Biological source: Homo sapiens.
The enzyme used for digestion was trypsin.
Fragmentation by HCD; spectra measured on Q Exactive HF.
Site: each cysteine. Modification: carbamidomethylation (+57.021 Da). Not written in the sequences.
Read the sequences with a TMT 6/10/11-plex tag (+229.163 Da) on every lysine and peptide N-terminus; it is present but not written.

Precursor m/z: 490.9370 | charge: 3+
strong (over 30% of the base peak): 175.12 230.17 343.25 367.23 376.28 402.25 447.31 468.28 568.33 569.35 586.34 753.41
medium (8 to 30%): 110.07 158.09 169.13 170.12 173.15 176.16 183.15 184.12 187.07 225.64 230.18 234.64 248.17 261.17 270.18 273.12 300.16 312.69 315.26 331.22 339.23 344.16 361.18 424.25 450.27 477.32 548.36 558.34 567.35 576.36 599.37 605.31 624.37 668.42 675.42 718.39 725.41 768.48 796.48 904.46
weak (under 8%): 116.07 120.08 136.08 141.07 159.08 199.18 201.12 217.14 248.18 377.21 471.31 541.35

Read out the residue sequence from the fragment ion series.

The precursor's neutral mass is 1469.789 Da, given m/z 490.9370 and charge 3+.

y series, reading in from the C-terminus, initial value water plus a proton (19.018):
y1 175.12: +156.10 = R
y? 361.18: +186.06 = a gap consistent with W, or A + D, or E + G
y? 605.31: +244.13 = a gap consistent with F + P, or L/I + M
y? 718.39: +113.08 = L/I
y? 904.46: +186.07 = a gap consistent with W, or A + D, or E + G
From the end of the y ladder to the whole peptide (MH+): 566.34 = unidentified residues

b series from the N-terminal end, starting value H+ (1.007):
b1 367.23: +366.22 = H with the terminal +229.16
b2 468.28: +101.05 = T
b3 567.35: +99.07 = V
b4 624.37: +57.02 = G
b5 753.41: +129.04 = E

Reading, N- to C-terminus: HTVGEL<244.13><186.06>R (unresolved stretches are given as masses). I and L are not distinguished.

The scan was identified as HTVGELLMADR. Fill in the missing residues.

LM accounts for the 244.13 gap (calc. 244.125).
AD accounts for the 186.06 gap (calc. 186.064).
Whole peptide: calculated 1469.786 Da, measured 1469.789.

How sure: very high, 99%
Explained peaks: whole tag = 230.17; y1 = 175.12; b1 = 367.23; b2 = 468.28; b5 = 753.41; y5 = 605.31; y3 = 361.18; b4 = 624.37; b2-H2O = 450.27; immonium H = 110.07; a5 = 725.41; y1-NH3 = 158.09; y2-NH3 = 273.12; y8 = 904.46; b3 = 567.35; b1 2+ = 184.12; b2 2+ = 234.64; int(GEL) = 300.16; b2-H2O 2+ = 225.64; a1 = 339.23; y3-NH3 = 344.16; b4 2+ = 312.69; y6 = 718.39; b5 2+ = 377.21